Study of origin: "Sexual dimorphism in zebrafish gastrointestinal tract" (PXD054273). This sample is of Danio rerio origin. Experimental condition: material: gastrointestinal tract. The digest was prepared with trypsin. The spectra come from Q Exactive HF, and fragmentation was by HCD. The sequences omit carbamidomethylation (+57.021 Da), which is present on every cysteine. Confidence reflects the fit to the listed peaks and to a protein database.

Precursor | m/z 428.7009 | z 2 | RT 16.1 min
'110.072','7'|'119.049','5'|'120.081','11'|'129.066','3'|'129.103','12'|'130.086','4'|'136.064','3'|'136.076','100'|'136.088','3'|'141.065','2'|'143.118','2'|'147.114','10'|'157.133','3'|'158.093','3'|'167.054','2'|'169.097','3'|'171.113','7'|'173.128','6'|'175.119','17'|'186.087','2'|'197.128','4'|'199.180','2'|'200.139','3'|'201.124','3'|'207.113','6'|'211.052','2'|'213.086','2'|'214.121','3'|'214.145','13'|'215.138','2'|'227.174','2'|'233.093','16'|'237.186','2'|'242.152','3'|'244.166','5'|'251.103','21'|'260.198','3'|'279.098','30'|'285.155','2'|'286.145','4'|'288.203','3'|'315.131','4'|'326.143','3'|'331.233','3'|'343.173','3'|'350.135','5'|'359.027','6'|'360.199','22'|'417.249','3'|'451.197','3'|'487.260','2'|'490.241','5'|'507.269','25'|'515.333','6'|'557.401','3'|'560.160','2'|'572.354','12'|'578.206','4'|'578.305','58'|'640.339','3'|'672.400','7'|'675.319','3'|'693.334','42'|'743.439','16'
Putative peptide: YDAFGQR
Chance of being right: 99%
Monoisotopic mass: 855.3875 Da | Explained intensity: 60% | Bond coverage: 5 of 6 | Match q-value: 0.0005 | Protein: Ependymin-like 1 (epdl1, F1RA32) | Protein positions: 54-60 | Order taken from the database: G5-Q6
Peak identities: 136.076 [imm(Y)], 578.305 [y5], 693.334 [y6], 279.098 [b2], 507.269 [y4], 360.199 [y3], 251.103 [a2], 175.119 [y1], 120.081 [imm(F)], 350.135 [b3], 490.241 [y4-NH3], 158.093 [y1-NH3], 675.319 [y6-H2O], 343.173 [y3-NH3], 186.087 [internal GQ]